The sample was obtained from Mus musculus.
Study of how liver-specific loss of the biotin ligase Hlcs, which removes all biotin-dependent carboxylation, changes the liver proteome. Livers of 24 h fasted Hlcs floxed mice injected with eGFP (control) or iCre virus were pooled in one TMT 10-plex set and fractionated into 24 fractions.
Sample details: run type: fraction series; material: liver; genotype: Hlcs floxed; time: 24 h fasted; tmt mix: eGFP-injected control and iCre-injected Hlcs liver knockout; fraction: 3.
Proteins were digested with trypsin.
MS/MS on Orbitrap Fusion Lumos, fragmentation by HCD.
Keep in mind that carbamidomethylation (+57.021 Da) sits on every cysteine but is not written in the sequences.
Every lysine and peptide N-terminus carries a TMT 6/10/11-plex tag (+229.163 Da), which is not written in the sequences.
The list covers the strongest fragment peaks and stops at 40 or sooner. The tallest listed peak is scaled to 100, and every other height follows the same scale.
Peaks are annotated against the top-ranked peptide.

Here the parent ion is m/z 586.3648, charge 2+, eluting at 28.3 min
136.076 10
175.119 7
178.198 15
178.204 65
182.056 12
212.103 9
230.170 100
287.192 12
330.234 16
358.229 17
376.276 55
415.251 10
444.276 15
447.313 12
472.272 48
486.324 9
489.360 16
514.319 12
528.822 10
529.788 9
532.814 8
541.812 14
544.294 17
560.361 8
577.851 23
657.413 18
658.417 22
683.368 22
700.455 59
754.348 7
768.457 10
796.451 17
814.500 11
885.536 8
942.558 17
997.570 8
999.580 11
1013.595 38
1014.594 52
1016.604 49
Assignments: 376.28 -> y1+ +K, 489.36 -> y2+ +L, 700.46 -> y4+ +PN, 814.50 -> y5+ +N, 885.54 -> y6+ +A, 287.19 -> b1+ +G, 358.23 -> b2+ +A, 472.27 -> b3+ +N, 683.37 -> b5+ +PN, 796.45 -> b6+ +L, 330.23 -> a2+, 444.28 -> a3+, 768.46 -> a6+, 577.85 -> precursor-NH3++, 230.17 -> tag ion
Sequences that fit:
#1 GANPNLK: firm, 99%
Mods: only the fixed ones
Formula: C46[13C]8H92N12[15N]2O14
Explained intensity: 49%
Bond coverage: 5 of 6
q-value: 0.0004
Protein: Cyclin-dependent kinase 4 inhibitor C (Cdkn2c, Q60772)
Organism: Mus musculus